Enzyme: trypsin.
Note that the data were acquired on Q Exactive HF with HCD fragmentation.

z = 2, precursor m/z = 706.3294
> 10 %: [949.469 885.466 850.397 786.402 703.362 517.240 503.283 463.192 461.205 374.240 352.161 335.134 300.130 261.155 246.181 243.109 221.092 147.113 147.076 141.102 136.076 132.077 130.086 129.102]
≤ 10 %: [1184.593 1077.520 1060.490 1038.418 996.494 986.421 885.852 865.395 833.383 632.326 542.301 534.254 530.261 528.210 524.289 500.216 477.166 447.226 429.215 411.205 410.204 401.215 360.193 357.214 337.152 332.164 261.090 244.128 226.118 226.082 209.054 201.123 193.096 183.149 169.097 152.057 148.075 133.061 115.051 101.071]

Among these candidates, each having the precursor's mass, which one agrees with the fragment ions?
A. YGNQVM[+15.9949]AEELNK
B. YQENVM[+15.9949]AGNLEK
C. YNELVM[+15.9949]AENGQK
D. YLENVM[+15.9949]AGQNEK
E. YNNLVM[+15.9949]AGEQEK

Select A (YGNQVM[+15.9949]AEELNK). Match counts for b and y ions: 13 for A, 2 for B, 1 for C, 1 for D and 1 for E.

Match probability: 99%
Marked peaks:
y1 147.113
y2 261.155
y3 374.240
y4 503.283
y5 632.326
y6 703.362
y7 850.397
y8 949.469
y9 1077.520
b2 221.092
b3 335.134
b4 463.192
b9 1038.418
y1-H2O 129.102
y1-NH3 130.086
y2-NH3 244.128
y3-NH3 357.214
y7-CH4SO 786.402
y8-CH4SO 885.466
y9-NH3 1060.490
y9-H2O^2+ 530.261
y11-CH4SO 1184.593
a2 193.096
internal NQ 243.109
internal GNQ 300.130
internal M[+15.9949]AEE 477.166
imm Q 101.071
imm Y 136.076